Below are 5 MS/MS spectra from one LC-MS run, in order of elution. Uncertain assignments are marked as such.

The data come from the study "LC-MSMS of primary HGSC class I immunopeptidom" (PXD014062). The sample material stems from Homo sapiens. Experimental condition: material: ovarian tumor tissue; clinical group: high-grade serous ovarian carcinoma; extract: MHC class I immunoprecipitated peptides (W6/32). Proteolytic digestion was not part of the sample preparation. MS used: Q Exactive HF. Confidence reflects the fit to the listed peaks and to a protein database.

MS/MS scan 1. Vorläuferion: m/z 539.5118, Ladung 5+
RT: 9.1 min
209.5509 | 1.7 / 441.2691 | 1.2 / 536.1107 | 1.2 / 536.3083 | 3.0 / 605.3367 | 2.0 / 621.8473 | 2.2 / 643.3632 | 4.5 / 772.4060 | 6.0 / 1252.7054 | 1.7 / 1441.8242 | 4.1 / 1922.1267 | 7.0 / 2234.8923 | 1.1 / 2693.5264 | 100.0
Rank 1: PKRKAKGDAKGDKAKVKDEPQRRS (confidence 60%)
Annotation:
209.5509 | 1.7 ? / 441.2691 | 1.2 b8²⁺ / 536.1107 | 1.2 precursor-NH3⁵⁺ / 536.3083 | 3.0 precursor-NH3⁵⁺ 13C / 605.3367 | 2.0 ? / 621.8473 | 2.2 y10²⁺ / 643.3632 | 4.5 y5 / 772.4060 | 6.0 y6 / 1252.7054 | 1.7 b12 / 1441.8242 | 4.1 y12 / 1922.1267 | 7.0 b18 / 2234.8923 | 1.1 ? / 2693.5264 | 100.0 precursor

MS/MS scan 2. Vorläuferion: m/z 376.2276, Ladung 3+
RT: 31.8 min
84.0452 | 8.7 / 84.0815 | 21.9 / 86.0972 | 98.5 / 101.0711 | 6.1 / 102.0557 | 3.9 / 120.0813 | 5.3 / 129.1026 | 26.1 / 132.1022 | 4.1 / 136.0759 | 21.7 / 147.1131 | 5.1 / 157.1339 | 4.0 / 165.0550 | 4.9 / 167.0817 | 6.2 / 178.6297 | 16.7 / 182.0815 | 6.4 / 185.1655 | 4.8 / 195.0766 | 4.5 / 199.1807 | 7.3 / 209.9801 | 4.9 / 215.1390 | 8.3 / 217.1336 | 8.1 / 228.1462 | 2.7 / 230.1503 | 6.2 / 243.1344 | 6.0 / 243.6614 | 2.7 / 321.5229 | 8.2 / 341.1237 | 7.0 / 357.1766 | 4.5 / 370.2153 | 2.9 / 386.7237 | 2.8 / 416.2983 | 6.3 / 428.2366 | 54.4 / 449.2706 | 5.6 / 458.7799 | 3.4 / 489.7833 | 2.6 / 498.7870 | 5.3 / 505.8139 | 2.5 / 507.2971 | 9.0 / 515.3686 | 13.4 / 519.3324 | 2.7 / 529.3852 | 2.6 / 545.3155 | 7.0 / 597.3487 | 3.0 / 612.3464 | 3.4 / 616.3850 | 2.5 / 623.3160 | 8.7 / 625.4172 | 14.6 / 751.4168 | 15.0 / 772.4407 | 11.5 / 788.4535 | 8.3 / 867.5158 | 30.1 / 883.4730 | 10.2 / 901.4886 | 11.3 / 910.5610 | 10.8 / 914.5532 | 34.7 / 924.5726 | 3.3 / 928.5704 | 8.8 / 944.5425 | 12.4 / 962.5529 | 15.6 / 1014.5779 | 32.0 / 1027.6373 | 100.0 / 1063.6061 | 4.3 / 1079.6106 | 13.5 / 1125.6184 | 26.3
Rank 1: RRDPLTKQI (confidence 95%)
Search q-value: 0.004; From protein: Utrophin (UTRN, P46939); Location: 2366-2374
Annotation:
84.0452 | 8.7 imm(Q-NH3) / 84.0815 | 21.9 imm(K-NH3) / 86.0972 | 98.5 imm(L/I) / 101.0711 | 6.1 imm(Q) / 102.0557 | 3.9 ? / 120.0813 | 5.3 ? / 129.1026 | 26.1 ? / 132.1022 | 4.1 y1 / 136.0759 | 21.7 ? / 147.1131 | 5.1 ? / 157.1339 | 4.0 ? / 165.0550 | 4.9 ? / 167.0817 | 6.2 ? / 178.6297 | 16.7 ? / 182.0815 | 6.4 ? / 185.1655 | 4.8 ? / 195.0766 | 4.5 ? / 199.1807 | 7.3 ? / 209.9801 | 4.9 ? / 215.1390 | 8.3 ? / 217.1336 | 8.1 ? / 228.1462 | 2.7 ? / 230.1503 | 6.2 ? / 243.1344 | 6.0 y2-NH3 / 243.6614 | 2.7 ? / 321.5229 | 8.2 ? / 341.1237 | 7.0 ? / 357.1766 | 4.5 ? / 370.2153 | 2.9 b6²⁺ / 386.7237 | 2.8 ? / 416.2983 | 6.3 ? / 428.2366 | 54.4 b3 / 449.2706 | 5.6 ? / 458.7799 | 3.4 ? / 489.7833 | 2.6 b8-NH3²⁺ / 498.7870 | 5.3 ? / 505.8139 | 2.5 ? / 507.2971 | 9.0 ? / 515.3686 | 13.4 ? / 519.3324 | 2.7 ? / 529.3852 | 2.6 ? / 545.3155 | 7.0 ? / 597.3487 | 3.0 ? / 612.3464 | 3.4 ? / 616.3850 | 2.5 ? / 623.3160 | 8.7 ? / 625.4172 | 14.6 ? / 751.4168 | 15.0 ? / 772.4407 | 11.5 ? / 788.4535 | 8.3 ? / 867.5158 | 30.1 b7 / 883.4730 | 10.2 ? / 901.4886 | 11.3 ? / 910.5610 | 10.8 ? / 914.5532 | 34.7 ? / 924.5726 | 3.3 ? / 928.5704 | 8.8 ? / 944.5425 | 12.4 ? / 962.5529 | 15.6 ? / 1014.5779 | 32.0 ? / 1027.6373 | 100.0 ? / 1063.6061 | 4.3 ? / 1079.6106 | 13.5 ? / 1125.6184 | 26.3 ?

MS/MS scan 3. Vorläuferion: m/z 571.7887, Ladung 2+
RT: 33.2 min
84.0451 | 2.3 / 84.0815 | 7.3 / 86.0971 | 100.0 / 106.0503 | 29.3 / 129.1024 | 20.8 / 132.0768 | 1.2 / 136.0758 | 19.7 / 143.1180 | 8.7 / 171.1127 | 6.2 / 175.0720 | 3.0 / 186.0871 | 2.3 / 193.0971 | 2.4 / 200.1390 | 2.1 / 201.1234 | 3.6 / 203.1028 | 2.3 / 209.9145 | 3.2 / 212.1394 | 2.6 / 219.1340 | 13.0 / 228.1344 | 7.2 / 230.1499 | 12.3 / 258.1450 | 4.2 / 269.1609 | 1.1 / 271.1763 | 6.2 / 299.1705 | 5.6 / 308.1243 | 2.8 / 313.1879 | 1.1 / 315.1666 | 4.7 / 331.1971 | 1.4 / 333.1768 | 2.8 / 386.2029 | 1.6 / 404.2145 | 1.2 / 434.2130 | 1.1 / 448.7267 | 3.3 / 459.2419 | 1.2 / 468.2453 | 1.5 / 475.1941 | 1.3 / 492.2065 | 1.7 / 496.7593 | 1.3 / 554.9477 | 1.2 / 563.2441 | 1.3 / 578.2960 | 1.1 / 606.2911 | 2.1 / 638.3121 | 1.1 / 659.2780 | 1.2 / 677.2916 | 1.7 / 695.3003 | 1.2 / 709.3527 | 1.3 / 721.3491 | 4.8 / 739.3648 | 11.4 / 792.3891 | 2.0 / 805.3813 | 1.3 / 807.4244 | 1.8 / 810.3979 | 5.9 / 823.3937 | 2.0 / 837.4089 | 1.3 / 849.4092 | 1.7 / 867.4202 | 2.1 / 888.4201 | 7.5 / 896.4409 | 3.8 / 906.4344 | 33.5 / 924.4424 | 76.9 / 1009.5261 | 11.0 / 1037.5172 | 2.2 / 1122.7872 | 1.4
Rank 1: TKTTSGYAGGLS (confidence 99%)
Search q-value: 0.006; From protein: Keratin, type II cytoskeletal 8 (KRT8, P05787); Location: 413-424
Annotation:
84.0451 | 2.3 ? / 84.0815 | 7.3 imm(K-NH3) / 86.0971 | 100.0 imm(L/I) / 106.0503 | 29.3 y1 / 129.1024 | 20.8 ? / 132.0768 | 1.2 ? / 136.0758 | 19.7 imm(Y) / 143.1180 | 8.7 GL-CO internal / 171.1127 | 6.2 GL internal / 175.0720 | 3.0 ? / 186.0871 | 2.3 AGG internal / 193.0971 | 2.4 ? / 200.1390 | 2.1 ? / 201.1234 | 3.6 y2-H2O / 203.1028 | 2.3 TT internal / 209.9145 | 3.2 ? / 212.1394 | 2.6 b2-H2O / 219.1340 | 13.0 y2 / 228.1344 | 7.2 GGL internal / 230.1499 | 12.3 b2 / 258.1450 | 4.2 y3-H2O / 269.1609 | 1.1 ? / 271.1763 | 6.2 ? / 299.1705 | 5.6 AGGL internal / 308.1243 | 2.8 SGY internal / 313.1879 | 1.1 b3-H2O / 315.1666 | 4.7 y4-H2O / 331.1971 | 1.4 b3 / 333.1768 | 2.8 y4 / 386.2029 | 1.6 y5-H2O / 404.2145 | 1.2 y5 / 434.2130 | 1.1 b9²⁺ / 448.7267 | 3.3 ? / 459.2419 | 1.2 ? / 468.2453 | 1.5 ? / 475.1941 | 1.3 ? / 492.2065 | 1.7 ? / 496.7593 | 1.3 ? / 554.9477 | 1.2 ? / 563.2441 | 1.3 ? / 578.2960 | 1.1 ? / 606.2911 | 2.1 y7-H2O / 638.3121 | 1.1 ? / 659.2780 | 1.2 ? / 677.2916 | 1.7 ? / 695.3003 | 1.2 ? / 709.3527 | 1.3 ? / 721.3491 | 4.8 b7-H2O / 739.3648 | 11.4 b7 / 792.3891 | 2.0 b8-H2O / 805.3813 | 1.3 ? / 807.4244 | 1.8 ? / 810.3979 | 5.9 b8 / 823.3937 | 2.0 ? / 837.4089 | 1.3 ? / 849.4092 | 1.7 b9-H2O / 867.4202 | 2.1 b9 / 888.4201 | 7.5 ? / 896.4409 | 3.8 a10 / 906.4344 | 33.5 b10-H2O / 924.4424 | 76.9 b10 / 1009.5261 | 11.0 a11 / 1037.5172 | 2.2 b11 / 1122.7872 | 1.4 ?

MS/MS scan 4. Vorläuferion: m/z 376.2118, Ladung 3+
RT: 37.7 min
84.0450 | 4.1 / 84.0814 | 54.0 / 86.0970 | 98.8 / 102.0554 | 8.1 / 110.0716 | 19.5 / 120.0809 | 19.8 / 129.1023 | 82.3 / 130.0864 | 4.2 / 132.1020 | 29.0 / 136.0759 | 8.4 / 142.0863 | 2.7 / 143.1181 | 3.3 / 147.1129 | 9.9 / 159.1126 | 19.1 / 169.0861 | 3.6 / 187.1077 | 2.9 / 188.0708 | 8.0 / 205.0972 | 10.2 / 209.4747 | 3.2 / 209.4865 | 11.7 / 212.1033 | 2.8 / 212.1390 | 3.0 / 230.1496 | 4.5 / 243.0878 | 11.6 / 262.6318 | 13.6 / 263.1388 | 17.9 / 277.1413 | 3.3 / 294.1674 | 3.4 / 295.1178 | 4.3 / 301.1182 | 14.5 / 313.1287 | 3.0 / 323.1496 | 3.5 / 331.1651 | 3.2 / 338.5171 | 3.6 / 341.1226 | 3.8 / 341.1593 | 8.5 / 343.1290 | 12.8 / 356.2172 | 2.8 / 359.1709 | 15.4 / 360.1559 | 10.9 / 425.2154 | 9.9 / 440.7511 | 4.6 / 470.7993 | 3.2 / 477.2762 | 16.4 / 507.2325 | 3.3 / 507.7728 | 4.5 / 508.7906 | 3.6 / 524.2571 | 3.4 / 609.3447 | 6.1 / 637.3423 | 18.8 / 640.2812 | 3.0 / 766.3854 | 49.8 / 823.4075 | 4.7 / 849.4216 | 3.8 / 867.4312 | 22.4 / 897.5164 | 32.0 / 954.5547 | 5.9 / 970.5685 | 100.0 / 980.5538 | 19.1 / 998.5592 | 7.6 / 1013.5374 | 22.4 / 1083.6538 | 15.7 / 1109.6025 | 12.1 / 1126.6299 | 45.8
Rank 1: HRTELETKL (confidence 99%)
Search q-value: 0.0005; From protein: Keratin, type II cytoskeletal 80 (KRT80, Q6KB66); Location: 198-206
Annotation:
84.0450 | 4.1 imm(E-H2O) / 84.0814 | 54.0 imm(K-NH3) / 86.0970 | 98.8 imm(L/I) / 102.0554 | 8.1 imm(E) / 110.0716 | 19.5 imm(H) / 120.0809 | 19.8 ? / 129.1023 | 82.3 ? / 130.0864 | 4.2 ? / 132.1020 | 29.0 y1 / 136.0759 | 8.4 ? / 142.0863 | 2.7 ? / 143.1181 | 3.3 ? / 147.1129 | 9.9 ? / 159.1126 | 19.1 ? / 169.0861 | 3.6 ? / 187.1077 | 2.9 ? / 188.0708 | 8.0 ? / 205.0972 | 10.2 ? / 209.4747 | 3.2 ? / 209.4865 | 11.7 ? / 212.1033 | 2.8 ? / 212.1390 | 3.0 ? / 230.1496 | 4.5 ? / 243.0878 | 11.6 ? / 262.6318 | 13.6 b4²⁺ / 263.1388 | 17.9 ? / 277.1413 | 3.3 b2-NH3 / 294.1674 | 3.4 b2 / 295.1178 | 4.3 ? / 301.1182 | 14.5 ? / 313.1287 | 3.0 ? / 323.1496 | 3.5 ? / 331.1651 | 3.2 ? / 338.5171 | 3.6 ? / 341.1226 | 3.8 ? / 341.1593 | 8.5 ? / 343.1290 | 12.8 ? / 356.2172 | 2.8 ? / 359.1709 | 15.4 ? / 360.1559 | 10.9 ? / 425.2154 | 9.9 b7-H2O²⁺ / 440.7511 | 4.6 ? / 470.7993 | 3.2 ? / 477.2762 | 16.4 ? / 507.2325 | 3.3 b4-NH3 / 507.7728 | 4.5 ? / 508.7906 | 3.6 ? / 524.2571 | 3.4 b4 / 609.3447 | 6.1 a5 / 637.3423 | 18.8 b5 / 640.2812 | 3.0 ? / 766.3854 | 49.8 b6 / 823.4075 | 4.7 ? / 849.4216 | 3.8 b7-H2O / 867.4312 | 22.4 b7 / 897.5164 | 32.0 ? / 954.5547 | 5.9 ? / 970.5685 | 100.0 ? / 980.5538 | 19.1 ? / 998.5592 | 7.6 ? / 1013.5374 | 22.4 ? / 1083.6538 | 15.7 ? / 1109.6025 | 12.1 ? / 1126.6299 | 45.8 ?

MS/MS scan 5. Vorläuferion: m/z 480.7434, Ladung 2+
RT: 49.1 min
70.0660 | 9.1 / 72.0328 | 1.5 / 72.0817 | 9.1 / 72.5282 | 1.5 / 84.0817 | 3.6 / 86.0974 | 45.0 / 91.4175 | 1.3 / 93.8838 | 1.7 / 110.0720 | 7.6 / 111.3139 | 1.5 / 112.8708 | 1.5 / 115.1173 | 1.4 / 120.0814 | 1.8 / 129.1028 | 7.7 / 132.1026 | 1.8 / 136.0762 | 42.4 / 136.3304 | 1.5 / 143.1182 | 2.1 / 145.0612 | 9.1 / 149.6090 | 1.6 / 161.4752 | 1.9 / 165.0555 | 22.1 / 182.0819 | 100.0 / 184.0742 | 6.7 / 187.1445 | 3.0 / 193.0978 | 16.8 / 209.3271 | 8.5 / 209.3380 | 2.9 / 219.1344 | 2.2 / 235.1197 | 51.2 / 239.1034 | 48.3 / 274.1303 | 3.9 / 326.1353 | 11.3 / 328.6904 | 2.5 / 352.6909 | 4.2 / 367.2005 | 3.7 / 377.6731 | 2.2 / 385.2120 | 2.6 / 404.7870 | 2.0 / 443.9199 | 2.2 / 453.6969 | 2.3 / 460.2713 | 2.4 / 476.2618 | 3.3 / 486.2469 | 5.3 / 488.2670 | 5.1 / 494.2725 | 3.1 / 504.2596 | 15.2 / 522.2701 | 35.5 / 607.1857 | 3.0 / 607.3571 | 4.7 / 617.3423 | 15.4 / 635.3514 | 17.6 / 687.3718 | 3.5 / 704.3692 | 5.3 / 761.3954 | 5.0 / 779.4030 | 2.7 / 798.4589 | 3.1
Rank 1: HPTSVISGY (confidence 99%)
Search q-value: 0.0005; From protein: T-complex protein 1 subunit alpha (TCP1, P17987); Location: 113-121
Annotation:
70.0660 | 9.1 imm(P) / 72.0328 | 1.5 ? / 72.0817 | 9.1 imm(V) / 72.5282 | 1.5 ? / 84.0817 | 3.6 ? / 86.0974 | 45.0 imm(L/I) / 91.4175 | 1.3 ? / 93.8838 | 1.7 ? / 110.0720 | 7.6 imm(H) / 111.3139 | 1.5 ? / 112.8708 | 1.5 ? / 115.1173 | 1.4 ? / 120.0814 | 1.8 ? / 129.1028 | 7.7 ? / 132.1026 | 1.8 ? / 136.0762 | 42.4 imm(Y) / 136.3304 | 1.5 ? / 143.1182 | 2.1 ? / 145.0612 | 9.1 SG internal / 149.6090 | 1.6 ? / 161.4752 | 1.9 ? / 165.0555 | 22.1 ? / 182.0819 | 100.0 y1 / 184.0742 | 6.7 ? / 187.1445 | 3.0 ? / 193.0978 | 16.8 ? / 209.3271 | 8.5 ? / 209.3380 | 2.9 ? / 219.1344 | 2.2 ? / 235.1197 | 51.2 b2 / 239.1034 | 48.3 y2 / 274.1303 | 3.9 ? / 326.1353 | 11.3 y3 / 328.6904 | 2.5 ? / 352.6909 | 4.2 b7-H2O²⁺ / 367.2005 | 3.7 ? / 377.6731 | 2.2 ? / 385.2120 | 2.6 PTSV internal / 404.7870 | 2.0 ? / 443.9199 | 2.2 ? / 453.6969 | 2.3 ? / 460.2713 | 2.4 ? / 476.2618 | 3.3 ? / 486.2469 | 5.3 ? / 488.2670 | 5.1 ? / 494.2725 | 3.1 a5 / 504.2596 | 15.2 b5-H2O / 522.2701 | 35.5 b5 / 607.1857 | 3.0 ? / 607.3571 | 4.7 a6 / 617.3423 | 15.4 b6-H2O / 635.3514 | 17.6 b6 / 687.3718 | 3.5 ? / 704.3692 | 5.3 b7-H2O / 761.3954 | 5.0 b8-H2O / 779.4030 | 2.7 b8 / 798.4589 | 3.1 ?